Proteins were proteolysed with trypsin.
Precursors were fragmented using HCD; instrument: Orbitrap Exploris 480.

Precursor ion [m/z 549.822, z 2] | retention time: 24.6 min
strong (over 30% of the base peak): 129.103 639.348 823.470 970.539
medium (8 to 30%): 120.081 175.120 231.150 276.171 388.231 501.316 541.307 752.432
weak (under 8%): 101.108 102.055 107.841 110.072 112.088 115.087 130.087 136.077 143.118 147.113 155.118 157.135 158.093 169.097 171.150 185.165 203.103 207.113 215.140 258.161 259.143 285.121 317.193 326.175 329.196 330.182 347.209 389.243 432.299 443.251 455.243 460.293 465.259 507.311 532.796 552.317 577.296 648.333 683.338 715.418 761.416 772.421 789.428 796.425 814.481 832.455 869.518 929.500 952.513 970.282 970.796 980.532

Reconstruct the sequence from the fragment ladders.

The precursor ion at m/z 549.822 carries charge 2+, so its neutral mass is 1097.629 Da.

Start at 19.018 (water plus a proton) and follow the y series from the C-terminus:
y1 175.120: +156.102 = R
y? 552.317: +377.197 = an unread stretch
y? 639.348: +87.031 = S
y? 752.432: +113.084 = L/I
y? 970.539: +218.107 = a gap, perhaps A + F
From: last y ion; to: whole peptide (MH+); difference: 128.10 = K

The b series goes from the N-terminus, and its starting value is a proton (1.007):
b2 276.171: +275.164 = a gap, perhaps F + K
b3 347.209: +71.038 = A
b4 460.293: +113.084 = L/I
b? 823.470: +363.177 = an unread stretch
From: last b ion; to: whole peptide (MH+ - H2O); difference: 257.16 = a gap, perhaps E + K, or R + T

The complement of y 970.539 lies 147.07 from b 276.171: F
The complement of y 552.317 lies 276.14 from b 823.470: a gap, perhaps L/I + Y
The complement of y 175.120 lies 101.05 from b 823.470: T

Reading, N- to C-terminus: KFALS[gap 276.14]TR (unresolved stretches are given as masses). L = Leu or Ile.

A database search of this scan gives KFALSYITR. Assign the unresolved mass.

YI weighs 276.147, for the gap of 276.14.
The peptide's calculated mass is 1097.623 Da.

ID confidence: almost certain, 99%
Fragment ions:
m/z 101.108: a1
m/z 112.088: immonium R-NH3
m/z 120.081: immonium F
m/z 136.077: immonium Y
m/z 158.093: y1-NH3
m/z 175.120: y1
m/z 215.140: int IT
m/z 258.161: b2-H2O
m/z 259.143: b2-NH3
m/z 276.171: b2
m/z 329.196: b3-H2O
m/z 330.182: b3-NH3
m/z 347.209: b3
m/z 432.299: a4
m/z 460.293: b4
m/z 541.307: precursor-NH3(2+)
m/z 552.317: y4
m/z 639.348: y5
m/z 752.432: y6
m/z 823.470: b7
m/z 970.539: y8